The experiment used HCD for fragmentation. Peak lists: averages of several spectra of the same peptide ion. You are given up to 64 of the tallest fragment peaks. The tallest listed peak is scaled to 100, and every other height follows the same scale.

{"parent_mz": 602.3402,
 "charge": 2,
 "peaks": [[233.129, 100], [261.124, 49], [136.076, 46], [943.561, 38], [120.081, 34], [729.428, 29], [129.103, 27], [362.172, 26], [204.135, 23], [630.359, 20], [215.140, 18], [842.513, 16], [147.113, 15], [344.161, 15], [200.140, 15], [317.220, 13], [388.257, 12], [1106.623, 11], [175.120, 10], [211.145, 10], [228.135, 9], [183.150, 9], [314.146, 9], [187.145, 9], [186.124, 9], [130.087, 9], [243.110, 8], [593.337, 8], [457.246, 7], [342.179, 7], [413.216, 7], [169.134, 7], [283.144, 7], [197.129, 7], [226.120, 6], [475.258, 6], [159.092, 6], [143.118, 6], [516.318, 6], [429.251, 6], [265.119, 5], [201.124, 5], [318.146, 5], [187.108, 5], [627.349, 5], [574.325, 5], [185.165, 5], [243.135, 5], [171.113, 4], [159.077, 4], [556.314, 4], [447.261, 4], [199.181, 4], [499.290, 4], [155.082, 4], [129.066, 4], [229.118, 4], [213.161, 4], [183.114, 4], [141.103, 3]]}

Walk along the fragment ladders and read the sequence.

Precursor: m/z 602.3402; charge: 2+; neutral mass: 1202.666 Da.

Start at 19.018 (water plus a proton) and follow the y series from the C-terminus:
y1 147.113: +128.095 = K
y2 204.135: +57.022 = G
y3 317.220: +113.085 = L/I
y4 388.257: +71.037 = A
y5 516.318: +128.061 = Q
y6 630.359: +114.041 = N
y7 729.428: +99.069 = V
y8 842.513: +113.085 = L/I
y9 943.561: +101.048 = T
y10 1106.623: +163.062 = Y
From: last y ion; to: whole peptide (MH+); difference: 97.05 = P

Stepping through the b ions from the N-terminus, beginning from a proton (1.007):
b2 261.124: +260.117 = tentatively L/I + M(+15.99), or P + Y, order unknown
b3 362.172: +101.048 = T
b4 475.258: +113.086 = L/I
b5 574.325: +99.067 = V

Calculated mass 1202.666 Da; matched peptide PYTIVNQALGK. Caveat: nothing in these steps tells L from I.

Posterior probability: 99%
Labelled peaks: 129.10 y1-H2O; 130.09 y1-NH3; 136.08 imm. Y; 143.12 internal-LG-CO; 147.11 y1; 171.11 internal-LG; 185.17 internal-IV-CO; 186.12 y2-H2O; 187.11 y2-NH3; 187.15 internal-TI-CO; 197.13 internal-TI-H2O; 204.14 y2; 213.16 internal-IV; 215.14 internal-TI; 233.13 a2; 243.11 internal-NQ; 261.12 b2; 265.12 internal-YT; 314.15 internal-NQA; 317.22 y3; 342.18 internal-VNQ; 344.16 b3-H2O; 362.17 b3; 388.26 y4; 413.22 internal-VNQA; 447.26 a4; 457.25 b4-H2O; 475.26 b4; 499.29 y5-NH3; 516.32 y5; 556.31 b5-H2O; 574.33 b5; 593.34 p-H2O^2+; 630.36 y6; 729.43 y7; 842.51 y8; 943.56 y9; 1106.62 y10